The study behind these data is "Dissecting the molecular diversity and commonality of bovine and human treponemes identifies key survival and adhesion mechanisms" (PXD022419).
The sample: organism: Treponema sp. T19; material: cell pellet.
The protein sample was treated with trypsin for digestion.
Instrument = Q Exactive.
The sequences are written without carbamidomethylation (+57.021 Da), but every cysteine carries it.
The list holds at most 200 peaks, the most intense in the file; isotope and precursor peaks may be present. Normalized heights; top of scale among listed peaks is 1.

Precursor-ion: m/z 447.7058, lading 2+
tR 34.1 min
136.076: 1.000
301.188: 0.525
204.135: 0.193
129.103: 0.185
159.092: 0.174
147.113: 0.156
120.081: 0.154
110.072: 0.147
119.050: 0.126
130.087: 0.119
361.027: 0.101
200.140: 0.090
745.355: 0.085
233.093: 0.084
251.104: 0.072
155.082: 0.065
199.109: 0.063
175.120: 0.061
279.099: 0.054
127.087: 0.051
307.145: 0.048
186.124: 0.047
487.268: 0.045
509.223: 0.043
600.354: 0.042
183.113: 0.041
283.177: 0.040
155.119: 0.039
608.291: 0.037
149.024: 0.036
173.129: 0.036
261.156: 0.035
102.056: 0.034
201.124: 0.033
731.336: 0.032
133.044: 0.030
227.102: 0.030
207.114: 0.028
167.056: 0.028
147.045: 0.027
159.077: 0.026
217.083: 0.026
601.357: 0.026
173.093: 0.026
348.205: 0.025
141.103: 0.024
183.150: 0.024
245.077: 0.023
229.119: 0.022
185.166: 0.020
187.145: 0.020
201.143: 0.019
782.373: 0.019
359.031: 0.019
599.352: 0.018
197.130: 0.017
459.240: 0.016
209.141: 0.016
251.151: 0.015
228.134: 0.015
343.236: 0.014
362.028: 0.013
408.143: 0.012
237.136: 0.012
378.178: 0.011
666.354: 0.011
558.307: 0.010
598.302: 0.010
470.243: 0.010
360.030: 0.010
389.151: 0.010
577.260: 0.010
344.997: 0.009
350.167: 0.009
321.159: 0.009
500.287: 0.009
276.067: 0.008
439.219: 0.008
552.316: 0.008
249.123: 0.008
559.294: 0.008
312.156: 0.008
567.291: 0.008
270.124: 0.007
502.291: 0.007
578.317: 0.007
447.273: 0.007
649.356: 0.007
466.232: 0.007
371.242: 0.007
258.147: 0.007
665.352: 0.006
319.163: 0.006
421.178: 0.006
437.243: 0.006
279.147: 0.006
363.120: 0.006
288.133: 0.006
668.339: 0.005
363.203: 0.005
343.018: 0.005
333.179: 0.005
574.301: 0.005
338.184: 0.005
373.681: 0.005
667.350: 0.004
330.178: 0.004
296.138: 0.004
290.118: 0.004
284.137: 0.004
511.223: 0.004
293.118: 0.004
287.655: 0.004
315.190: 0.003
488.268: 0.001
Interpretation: YDEWPGK (firm, 99%)
Molecular formula: C42H55N9O13 | Calculated mass: 893.3919 Da | Mass error: +5.7 ppm | Share of listed intensity explained: 57% | Backbone bonds with an ion: 6 of 6 | Residues the ladder does not order: none
Annotation: 102.056 [imm E], 127.087 [internal PG-CO], 129.103 [y1-H2O], 130.087 [y1-NH3], 136.076 [imm Y], 147.113 [y1], 155.082 [internal PG], 159.092 [imm W], 186.124 [y2-H2O], 204.135 [y2], 217.083 [internal DE-CO], 245.077 [internal DE], 251.104 [a2], 279.099 [b2], 283.177 [y3-H2O], 301.188 [y3], 408.143 [b3], 470.243 [y4-NH3], 487.268 [y4], 488.268 [y4 iso1], 598.302 [y5-H2O], 731.336 [y6]